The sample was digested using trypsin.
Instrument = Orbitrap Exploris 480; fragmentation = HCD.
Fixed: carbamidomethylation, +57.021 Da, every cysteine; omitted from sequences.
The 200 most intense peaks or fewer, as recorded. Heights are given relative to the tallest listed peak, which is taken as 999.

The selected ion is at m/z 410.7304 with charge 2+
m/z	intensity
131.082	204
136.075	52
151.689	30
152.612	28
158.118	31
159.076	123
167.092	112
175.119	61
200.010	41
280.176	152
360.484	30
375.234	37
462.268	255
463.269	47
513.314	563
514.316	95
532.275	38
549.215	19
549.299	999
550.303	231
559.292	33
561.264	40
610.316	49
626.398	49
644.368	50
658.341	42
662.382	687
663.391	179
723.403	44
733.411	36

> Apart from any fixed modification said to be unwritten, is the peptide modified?
Nope.

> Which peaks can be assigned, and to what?
y1	175.119
y3	375.234
y4	462.268
y5	549.299
y6	662.382
y7	733.411
b2	159.076
y5-NH3	532.275
y6-H2O	644.368
a2	131.082
y4 isotope	463.269
y5 isotope	550.303
y6 isotope	663.391

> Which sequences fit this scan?
SALSSSLR (0.99)

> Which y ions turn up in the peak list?
y1, y3, y4, y5, y6 and y7.

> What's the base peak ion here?
Assignment for m/z 549.299: y5, i.e. the last 5 residues (SSSLR), charge 1+.

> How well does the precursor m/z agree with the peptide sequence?
The calculated m/z comes out at 410.7298, for an error of +1.5 ppm.